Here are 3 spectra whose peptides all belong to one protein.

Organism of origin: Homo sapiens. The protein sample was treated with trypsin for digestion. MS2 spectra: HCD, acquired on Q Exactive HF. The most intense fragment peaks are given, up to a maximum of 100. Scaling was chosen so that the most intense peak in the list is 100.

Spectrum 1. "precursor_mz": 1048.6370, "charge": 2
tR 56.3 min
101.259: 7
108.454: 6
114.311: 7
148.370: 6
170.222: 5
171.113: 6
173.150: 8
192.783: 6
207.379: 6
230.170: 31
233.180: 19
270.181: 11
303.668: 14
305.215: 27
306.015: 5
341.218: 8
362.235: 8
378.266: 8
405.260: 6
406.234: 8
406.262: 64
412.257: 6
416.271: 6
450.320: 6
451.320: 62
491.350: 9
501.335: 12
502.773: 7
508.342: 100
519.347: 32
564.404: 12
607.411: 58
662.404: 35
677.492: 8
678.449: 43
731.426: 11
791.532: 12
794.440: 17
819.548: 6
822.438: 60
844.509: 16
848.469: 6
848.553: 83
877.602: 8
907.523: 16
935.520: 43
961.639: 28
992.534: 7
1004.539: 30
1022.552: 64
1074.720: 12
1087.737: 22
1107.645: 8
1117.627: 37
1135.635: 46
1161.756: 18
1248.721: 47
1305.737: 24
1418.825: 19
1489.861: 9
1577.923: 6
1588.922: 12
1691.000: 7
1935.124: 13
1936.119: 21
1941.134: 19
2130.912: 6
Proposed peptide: (+304.21)-TIE(+14.02)C(+57.02)ISLIGLAVGK(+304.21)
Confidence in the match: 0.90
Fragment annotation:
451.320: y1
508.342: y2
607.411: y3
678.449: y4
791.532: y5
848.553: y6
961.639: y7
1074.720: y8
1161.756: y9
1577.923: y12
1691.000: y13
406.262: b1
519.347: b2
662.404: b3
822.438: b4
935.520: b5
1022.552: b6
1135.635: b7
1248.721: b8
1305.737: b9
1418.825: b10
1489.861: b11
1588.922: b12
501.335: b2-18
1004.539: b6-18
1117.627: b7-18
378.266: a1
491.350: a2
794.440: a4
907.523: a5
1107.645: a7
171.113: internal IG
341.218: internal GLAV
305.215: intact tag

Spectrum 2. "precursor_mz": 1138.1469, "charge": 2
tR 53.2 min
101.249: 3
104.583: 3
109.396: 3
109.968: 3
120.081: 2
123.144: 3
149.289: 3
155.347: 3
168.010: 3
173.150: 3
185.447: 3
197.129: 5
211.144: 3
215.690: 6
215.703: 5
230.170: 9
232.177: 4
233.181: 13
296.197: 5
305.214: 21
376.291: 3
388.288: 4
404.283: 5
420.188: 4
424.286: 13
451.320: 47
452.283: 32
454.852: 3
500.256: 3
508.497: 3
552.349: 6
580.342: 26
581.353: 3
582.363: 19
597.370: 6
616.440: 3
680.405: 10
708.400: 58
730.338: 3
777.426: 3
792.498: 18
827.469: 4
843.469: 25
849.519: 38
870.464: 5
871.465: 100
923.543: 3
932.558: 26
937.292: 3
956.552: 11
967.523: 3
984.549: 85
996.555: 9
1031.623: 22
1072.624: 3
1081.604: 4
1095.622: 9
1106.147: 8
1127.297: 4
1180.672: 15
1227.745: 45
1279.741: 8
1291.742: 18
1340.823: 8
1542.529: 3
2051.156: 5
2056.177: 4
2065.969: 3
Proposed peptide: (+304.21)-FQQYLPVVM(+15.99)GPLMK(+304.21)
Confidence in the match: 0.99
Fragment annotation:
451.320: y1
582.363: y2
792.498: y4
849.519: y5
996.555: y6
1095.622: y7
1291.742: y9
452.283: b1
580.342: b2
708.400: b3
871.465: b4
984.549: b5
1081.604: b6
1180.672: b7
1279.741: b8
932.558: y6-64
1031.623: y7-64
1227.745: y9-64
1340.823: y10-64
967.523: b5-17
424.286: a1
552.349: a2
680.405: a3
843.469: a4
956.552: a5
1106.147: parent-64^2
197.129: internal PV
211.144: internal LP
296.197: internal PVV
420.188: internal QQY
500.256: internal PVVM(+15.99)G
120.081: imm. F
305.214: intact tag

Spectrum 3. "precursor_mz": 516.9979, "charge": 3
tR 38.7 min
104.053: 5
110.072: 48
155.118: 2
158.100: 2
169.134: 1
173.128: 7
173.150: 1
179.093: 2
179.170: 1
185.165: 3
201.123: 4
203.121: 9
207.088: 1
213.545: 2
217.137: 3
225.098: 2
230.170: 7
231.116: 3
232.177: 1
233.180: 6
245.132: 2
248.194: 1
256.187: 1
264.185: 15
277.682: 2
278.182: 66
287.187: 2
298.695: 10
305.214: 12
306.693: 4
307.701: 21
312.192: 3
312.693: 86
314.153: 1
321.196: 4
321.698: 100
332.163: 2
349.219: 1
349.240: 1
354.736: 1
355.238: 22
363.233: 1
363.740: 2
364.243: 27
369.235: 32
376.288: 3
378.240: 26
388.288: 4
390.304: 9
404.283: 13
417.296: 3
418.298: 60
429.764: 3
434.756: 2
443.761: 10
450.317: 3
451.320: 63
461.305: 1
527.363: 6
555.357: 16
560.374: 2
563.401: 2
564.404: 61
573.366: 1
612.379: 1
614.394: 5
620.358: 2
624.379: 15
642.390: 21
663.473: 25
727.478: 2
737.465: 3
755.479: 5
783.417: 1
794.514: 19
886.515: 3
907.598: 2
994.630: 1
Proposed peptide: (+304.21)-LHSIMVLK(+304.21)
Confidence in the match: 0.99
Fragment annotation:
451.320: y1
564.404: y2
663.473: y3
794.514: y4
907.598: y5
994.630: y6
418.298: b1
555.357: b2
278.182: b2^2
642.390: b3
321.698: b3^2
755.479: b4
378.240: b4^2
886.515: b5
443.761: b5^2
624.379: b3-18
312.693: b3-18^2
737.465: b4-18
369.235: b4-18^2
434.756: b5-18^2
390.304: a1
527.363: a2
614.394: a3
727.478: a4
173.128: internal SI-28
201.123: internal SI
203.121: internal MV-28
207.088: internal HS-18
217.137: internal IM-28
225.098: internal HS
231.116: internal MV
245.132: internal IM
314.153: internal SIM-18
332.163: internal SIM
104.053: imm. M
110.072: imm. H
305.214: intact tag

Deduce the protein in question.
Importin-5 (IPO5, O00410).

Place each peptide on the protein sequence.
LHSIMVLK (489-496), TIECISLIGLAVGK (557-570), FQQYLPVVMGPLMK (619-632).

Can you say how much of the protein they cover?
3% of the sequence (36 out of 1097 residues).